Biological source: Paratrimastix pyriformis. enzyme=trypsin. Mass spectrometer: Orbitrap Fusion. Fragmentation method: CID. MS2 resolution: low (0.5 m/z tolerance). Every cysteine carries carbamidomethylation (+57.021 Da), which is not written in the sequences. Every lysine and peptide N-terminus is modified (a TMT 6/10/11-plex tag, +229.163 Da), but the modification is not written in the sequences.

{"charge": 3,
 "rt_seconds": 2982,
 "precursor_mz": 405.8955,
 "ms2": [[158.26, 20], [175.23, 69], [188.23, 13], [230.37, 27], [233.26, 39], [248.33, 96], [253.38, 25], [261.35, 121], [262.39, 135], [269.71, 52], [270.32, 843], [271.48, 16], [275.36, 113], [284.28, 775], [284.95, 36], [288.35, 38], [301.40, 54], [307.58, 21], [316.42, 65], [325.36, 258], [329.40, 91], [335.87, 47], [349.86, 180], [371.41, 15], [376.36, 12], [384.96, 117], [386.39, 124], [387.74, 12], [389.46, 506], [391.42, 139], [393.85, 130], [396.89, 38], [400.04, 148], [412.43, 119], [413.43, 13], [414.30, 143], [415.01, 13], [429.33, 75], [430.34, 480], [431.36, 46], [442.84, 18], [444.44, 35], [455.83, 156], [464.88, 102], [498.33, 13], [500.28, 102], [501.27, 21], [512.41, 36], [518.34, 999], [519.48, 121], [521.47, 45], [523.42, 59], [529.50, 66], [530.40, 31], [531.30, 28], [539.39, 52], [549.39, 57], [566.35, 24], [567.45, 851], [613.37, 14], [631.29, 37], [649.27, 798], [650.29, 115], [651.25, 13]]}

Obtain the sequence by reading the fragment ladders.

The precursor m/z of 405.8955 at charge 3+ translates to a neutral mass of 1214.665 Da.

The y-ion series, read from the C-terminus, with a start of 19.018 (water plus a proton):
y1 175.23: +156.21 = R
y2 288.35: +113.12 = L/I
y3 389.46: +101.11 = T
y4 518.34: +128.88 = E
y5 649.27: +130.93 = M
Taking the last y ion from MH+ leaves 566.40 = a stretch of undetermined residues

b series, read from the N-terminus, beginning at a proton (1.007):
b1 329.40: +328.39 = V with the terminal +229.16
b2 430.34: +100.94 = T
b3 567.45: +137.11 = H

Sequence matched: VTHMETLR (theoretical mass 1214.664 Da). The steps do not tell L from I, so the letters chosen there are not shown by the ladders.

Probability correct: 99%
Peak annotations: 175.23 [y1] | 270.32 [y2-18] | 284.28 [b3^2] | 288.35 [y2] | 325.36 [y5^2] | 329.40 [b1] | 349.86 [b4^2] | 384.96 [y6-18^2] | 389.46 [y3] | 393.85 [y6^2] | 400.04 [precursor-18^3] | 412.43 [b2-18] | 413.43 [b2-18 13C] | 414.30 [b5^2] | 430.34 [b2] | 431.36 [b2 13C] | 444.44 [y7^2] | 455.83 [b6-18^2] | 464.88 [b6^2] | 518.34 [y4] | 519.48 [y4 13C] | 521.47 [b7^2] | 539.39 [a3] | 549.39 [b3-18] | 567.45 [b3] | 649.27 [y5] | 650.29 [y5 13C]